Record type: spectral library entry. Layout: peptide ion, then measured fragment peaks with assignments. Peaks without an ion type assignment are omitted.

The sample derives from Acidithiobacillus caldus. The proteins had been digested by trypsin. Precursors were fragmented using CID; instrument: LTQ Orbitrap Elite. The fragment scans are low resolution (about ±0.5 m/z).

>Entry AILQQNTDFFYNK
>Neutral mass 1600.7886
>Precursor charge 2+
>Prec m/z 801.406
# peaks
709.52	100% y11++
1048.47	37% y8
1176.53	36% y9
644.02	29% y10-H2O++
571.31	28% y4
792.51	27% parent-H2O++
424.22	24% y3
652.81	19% y10++
407.24	15% y3-NH3
1031.50	14% b9
1177.54	14% y9 13C
1049.56	14% y8 13C
934.45	13% y7
718.35	13% y5
1178.61	13% b10
1304.61	12% y10
554.28	12% b5 or y4-NH3
833.32	11% y6
1341.64	9% b11
769.43	9% b7
935.45	9% y7 13C
1014.46	8% b9-NH3
426.27	7% b4
1179.57	7% b10 13C
END
Assignment confidence: secure

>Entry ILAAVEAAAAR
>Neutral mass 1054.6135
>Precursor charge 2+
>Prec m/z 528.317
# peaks
519.27	100% parent-H2O++
829.57	77% y9
459.39	75% y5
758.48	43% y8
687.47	36% y7
317.21	35% y3
468.32	32% b5
227.29	29% b2
597.42	27% b6
199.29	25% a2
388.34	22% y4
END
Assignment confidence: secure

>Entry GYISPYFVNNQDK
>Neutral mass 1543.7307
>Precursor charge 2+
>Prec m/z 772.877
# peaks
1124.56	100% y9
1211.58	48% y10
606.32	42% y10++
562.82	39% y9++
1125.54	38% y9 13C
662.99	28% y11++
864.43	23% y7
618.28	22% y5
421.20	21% b4
1212.74	19% y10 13C
717.32	17% y6
334.15	11% b3
927.48	11% b8
763.86	11% parent-H2O++
1027.51	7% y8
681.36	7% b6
928.49	6% b8 13C
504.24	6% y4
865.34	6% y7 13C
403.18	5% b4-H2O
END
Assignment confidence: secure

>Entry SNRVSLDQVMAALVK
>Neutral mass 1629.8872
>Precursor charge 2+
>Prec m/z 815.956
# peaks
772.33	100% b7
859.50	46% y8
807.07	45% parent-H2O++
637.22	43% y12++ or b12++
1385.72	36% b13
601.40	35% b11++
773.38	29% b7 13C
1484.80	24% b14
1273.61	24% y12
1272.60	21% b12
1386.76	21% b13 13C
1201.56	18% b11
693.43	17% b13++
632.34	17% y6
999.49	15% b9
501.26	15% y5
END
Assignment confidence: secure